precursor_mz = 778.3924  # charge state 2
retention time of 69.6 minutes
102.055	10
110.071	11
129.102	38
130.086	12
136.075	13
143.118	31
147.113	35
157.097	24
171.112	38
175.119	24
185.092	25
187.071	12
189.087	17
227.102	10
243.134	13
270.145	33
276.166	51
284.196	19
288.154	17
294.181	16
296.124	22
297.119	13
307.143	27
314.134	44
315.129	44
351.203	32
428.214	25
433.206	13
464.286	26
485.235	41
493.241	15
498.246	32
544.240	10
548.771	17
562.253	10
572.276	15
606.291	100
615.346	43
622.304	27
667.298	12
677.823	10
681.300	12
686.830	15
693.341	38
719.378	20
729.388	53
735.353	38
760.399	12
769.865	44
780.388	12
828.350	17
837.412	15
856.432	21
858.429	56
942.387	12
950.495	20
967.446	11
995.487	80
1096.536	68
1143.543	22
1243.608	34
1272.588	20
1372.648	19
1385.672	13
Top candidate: AVLESAEHLPGSSMK (prob. 99%)
Modified residues: none | Elemental formula: C66H110N18O23S | Theoretical neutral mass: 1554.7712 Da | Precursor mass error: -0.6 ppm | Explained intensity: 29% | Cleavages seen: 8 of 14
Peaks accounted for:
| m/z | ion |
|---|---|
| 102.055 | immonium E |
| 110.071 | immonium H |
| 129.102 | y1-H2O+ |
| 130.086 | y1-NH3+ |
| 143.118 | a2+ |
| 147.113 | y1+ |
| 171.112 | b2+ |
| 284.196 | b3+ |
| 493.241 | y9++ |
| 572.276 | y11++ |
| 606.291 | y6+ |
| 693.341 | y13++ |
| 719.378 | y7+ |
| 837.412 | b8+ |
| 856.432 | y8+ |
| 950.495 | b9+ |
| 1143.543 | y11+ |
| 1272.588 | y12+ |
| 1385.672 | y13+ |
Likely co-fragmented peptide: SPEFTHENPLETR [z=2] - y1+ 175.119, b2+ 185.092, y2+ 276.166, b3+ 314.134, b5+ 562.253, y5+ 615.346, y6+ 729.388, b7+ 828.350, y7+ 858.429, y8+ 995.487, y9+ 1096.536, y10+ 1243.608, y11+ 1372.648

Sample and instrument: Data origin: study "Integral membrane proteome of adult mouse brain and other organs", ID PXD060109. The sample analysed here came from Mus musculus. Conditions of this sample: genotype: wild type; material: skeletal muscle; extract: integral membrane fraction (carbonate-extracted); time: adult. Proteins were digested with trypsin.